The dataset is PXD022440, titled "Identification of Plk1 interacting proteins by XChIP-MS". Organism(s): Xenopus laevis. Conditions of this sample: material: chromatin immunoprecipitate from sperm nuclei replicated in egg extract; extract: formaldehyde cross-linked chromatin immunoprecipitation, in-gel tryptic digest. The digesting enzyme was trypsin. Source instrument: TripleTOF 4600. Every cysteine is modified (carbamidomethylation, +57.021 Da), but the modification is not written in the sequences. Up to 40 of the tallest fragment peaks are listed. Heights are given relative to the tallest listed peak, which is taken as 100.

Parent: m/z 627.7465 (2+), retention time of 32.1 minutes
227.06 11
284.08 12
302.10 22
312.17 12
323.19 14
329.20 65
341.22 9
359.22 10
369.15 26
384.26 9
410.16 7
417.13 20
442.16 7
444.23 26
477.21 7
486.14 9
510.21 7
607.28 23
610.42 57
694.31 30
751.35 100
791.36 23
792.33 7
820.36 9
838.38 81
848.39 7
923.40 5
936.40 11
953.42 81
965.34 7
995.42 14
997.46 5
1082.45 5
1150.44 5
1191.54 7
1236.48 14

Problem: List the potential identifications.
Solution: DGEDSGSYDGPR
Confidence: secure
Other candidates: none found

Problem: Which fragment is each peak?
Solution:
y3: 329.20
y4: 444.23
y5: 607.28
y6: 694.31
y7: 751.35
y8: 838.38
y9: 953.42
y9^2+: 477.21
y10: 1082.45
b3: 302.10
b4: 417.13
y3-NH3: 312.17
y8-H2O: 820.36
b5-H2O: 486.14

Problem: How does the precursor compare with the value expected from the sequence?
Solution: m/z calculated: 627.7471. Resulting error: -0.9 ppm.